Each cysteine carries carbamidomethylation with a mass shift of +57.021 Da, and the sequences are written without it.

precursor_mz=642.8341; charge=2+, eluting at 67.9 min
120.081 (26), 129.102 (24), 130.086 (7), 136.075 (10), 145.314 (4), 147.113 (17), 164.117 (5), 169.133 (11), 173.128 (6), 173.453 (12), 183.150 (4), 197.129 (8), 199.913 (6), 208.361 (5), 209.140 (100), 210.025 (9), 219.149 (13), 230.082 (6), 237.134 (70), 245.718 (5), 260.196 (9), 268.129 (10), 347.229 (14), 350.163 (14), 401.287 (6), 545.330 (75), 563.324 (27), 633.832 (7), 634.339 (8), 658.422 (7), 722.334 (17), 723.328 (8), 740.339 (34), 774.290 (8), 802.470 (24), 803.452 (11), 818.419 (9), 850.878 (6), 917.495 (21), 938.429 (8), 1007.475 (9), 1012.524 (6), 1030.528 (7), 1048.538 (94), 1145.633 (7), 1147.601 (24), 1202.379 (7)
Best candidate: HVMDGSLPTSLK, very high
Calculated monoisotopic mass: 1283.6544 Da
Precursor mass error: -0.6 ppm
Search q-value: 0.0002
Species: Homo sapiens
Neutral mass: 1283.654 Da
Explained peaks:
m/z 147.11: y1
m/z 260.20: y2
m/z 347.23: y3
m/z 545.33: y5
m/z 802.47: y8
m/z 917.50: y9
m/z 1048.54: y10
m/z 1147.60: y11
m/z 237.13: b2
m/z 740.34: b7
m/z 129.10: y1-H2O
m/z 130.09: y1-NH3
m/z 1030.53: y10-H2O
m/z 350.16: b3-H2O
m/z 722.33: b7-H2O
m/z 209.14: a2
m/z 633.83: parent-H2O++
m/z 634.34: parent-H2O++ iso1

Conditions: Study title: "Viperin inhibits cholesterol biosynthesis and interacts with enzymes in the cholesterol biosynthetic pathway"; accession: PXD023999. Source species: Homo sapiens. Experimental condition: strain: HEK293T; material: cells; genotype: 3x-FLAG empty vector; treatment: anti-FLAG pull-down; extract: anti-FLAG immunoprecipitation. Protein digestion was performed with trypsin. Instrument: Orbitrap Fusion (fragmentation by HCD).